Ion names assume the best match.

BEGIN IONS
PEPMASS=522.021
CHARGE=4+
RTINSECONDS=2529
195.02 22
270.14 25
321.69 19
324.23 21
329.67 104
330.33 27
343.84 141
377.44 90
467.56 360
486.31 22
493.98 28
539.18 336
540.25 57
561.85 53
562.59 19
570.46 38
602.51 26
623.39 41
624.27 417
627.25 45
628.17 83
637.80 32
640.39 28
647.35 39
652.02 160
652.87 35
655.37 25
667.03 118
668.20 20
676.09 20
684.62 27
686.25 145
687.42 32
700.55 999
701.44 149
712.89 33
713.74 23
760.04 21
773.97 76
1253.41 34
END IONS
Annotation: 700.55 (y11 2+), 624.27 (y15 3+), 467.56 (y11 3+), 539.18 (b5), 652.02 (y10 2+), 686.25 (b6), 343.84 (b6 2+), 667.03 (b11 2+), 377.44 (y6 2+), 773.97 (y12 2+), 540.25 (b5 isotope), 570.46 (y9 2+), 687.42 (b6 isotope), 640.39 (y5), 602.51 (b10 2+), 270.14 (b5 2+)
Ranked matches:
- SKGEHFPYEQEIKFFAK - very strong
Theoretical neutral mass: 2084.0367 Da
Explained intensity: 76%
Cleavages seen: 8 of 16
Protein's organism: Mus musculus

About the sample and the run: The sample was prepared from Mus musculus. Experimental condition: material: heart ventricle lysate. Proteins were digested with trypsin. MS2 spectra: CID, acquired on LTQ Orbitrap Discovery. Fragment masses are of low resolution, good to about 0.5 m/z.